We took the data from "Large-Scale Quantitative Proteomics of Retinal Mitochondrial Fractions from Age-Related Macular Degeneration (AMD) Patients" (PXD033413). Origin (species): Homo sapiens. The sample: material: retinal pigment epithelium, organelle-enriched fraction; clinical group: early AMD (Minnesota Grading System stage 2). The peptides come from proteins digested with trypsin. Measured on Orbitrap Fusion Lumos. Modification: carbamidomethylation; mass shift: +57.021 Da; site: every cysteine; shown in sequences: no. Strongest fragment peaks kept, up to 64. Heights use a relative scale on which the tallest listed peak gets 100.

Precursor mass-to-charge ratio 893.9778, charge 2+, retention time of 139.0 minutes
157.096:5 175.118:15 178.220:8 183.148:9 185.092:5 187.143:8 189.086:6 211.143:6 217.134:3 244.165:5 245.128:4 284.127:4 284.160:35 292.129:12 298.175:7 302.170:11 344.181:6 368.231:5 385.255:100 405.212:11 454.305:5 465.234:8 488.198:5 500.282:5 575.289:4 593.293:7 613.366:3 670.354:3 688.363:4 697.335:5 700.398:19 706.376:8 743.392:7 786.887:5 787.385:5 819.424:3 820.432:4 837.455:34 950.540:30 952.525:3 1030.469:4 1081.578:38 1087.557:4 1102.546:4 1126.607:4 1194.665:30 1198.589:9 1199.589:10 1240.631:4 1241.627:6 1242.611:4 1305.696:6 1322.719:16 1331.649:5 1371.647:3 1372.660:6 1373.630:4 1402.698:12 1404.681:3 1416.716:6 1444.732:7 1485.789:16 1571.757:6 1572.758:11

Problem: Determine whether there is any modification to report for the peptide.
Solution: No, none.

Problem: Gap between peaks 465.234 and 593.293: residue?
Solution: The gap amounts to 128.059; the matching residue is glutamine (Q) at residue mass 128.059.

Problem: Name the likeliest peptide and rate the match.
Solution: STIYQLMLHSLDPLR
Estimated probability: 0.99

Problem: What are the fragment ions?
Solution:
* 385.255 = y3+
* 1081.578 = y9+
* 284.160 = b3-H2O+
* 837.455 = y7+
* 1194.665 = y10+
* 950.540 = y8+
* 700.398 = y6+
* 1322.719 = y11+
* 1485.789 = y12+
* 175.118 = y1+
* 292.129 = int. YQ
* 1402.698 = b12+
* 302.170 = b3+
* 405.212 = int. IYQ
* 183.148 = int. PL-CO
* 706.376 = b6+
* 465.234 = b4+
* 743.392 = y12++
* 593.293 = b5+
* 189.086 = b2+
* 211.143 = int. PL
* 1305.696 = y11-NH3+
* 500.282 = y4+
* 368.231 = y3-NH3+
* 1087.557 = b9+
* 820.432 = y7-NH3+
* 688.363 = b6-H2O+
* 613.366 = y5+

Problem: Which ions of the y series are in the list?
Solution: y1, y3, y4, y5, y6, y7, y8, y9, y10, y11 and y12.